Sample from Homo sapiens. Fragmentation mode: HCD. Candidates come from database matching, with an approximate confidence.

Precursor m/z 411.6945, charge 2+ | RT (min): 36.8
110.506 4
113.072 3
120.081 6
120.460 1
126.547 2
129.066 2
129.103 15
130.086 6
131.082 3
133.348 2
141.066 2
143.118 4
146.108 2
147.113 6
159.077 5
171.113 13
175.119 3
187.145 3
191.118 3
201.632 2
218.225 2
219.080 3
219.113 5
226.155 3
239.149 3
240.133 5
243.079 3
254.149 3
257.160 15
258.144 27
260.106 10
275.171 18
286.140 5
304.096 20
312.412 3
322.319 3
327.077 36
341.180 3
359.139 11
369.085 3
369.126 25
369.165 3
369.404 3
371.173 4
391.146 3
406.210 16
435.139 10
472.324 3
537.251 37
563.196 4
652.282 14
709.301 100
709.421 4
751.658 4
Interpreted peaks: 129.103 [y1-H2O+], 130.086 [y1-NH3+], 143.118 [a2+], 147.113 [y1+], 171.113 [b2+], 257.160 [y2-H2O+], 258.144 [a3+], 260.106 [internal-MQ], 275.171 [y2+], 286.140 [b3+], 304.096 [internal-GDM], 391.146 [internal-MMQ], 406.210 [y3+], 435.139 [internal-GDMM], 537.251 [y4+], 652.282 [y5+], 709.301 [y6+]
Candidate: IGDMMQK [99%]
PTMs: none; Precursor error: -3.8 ppm; Taxon: Homo sapiens; Precursor neutral mass: 821.374 Da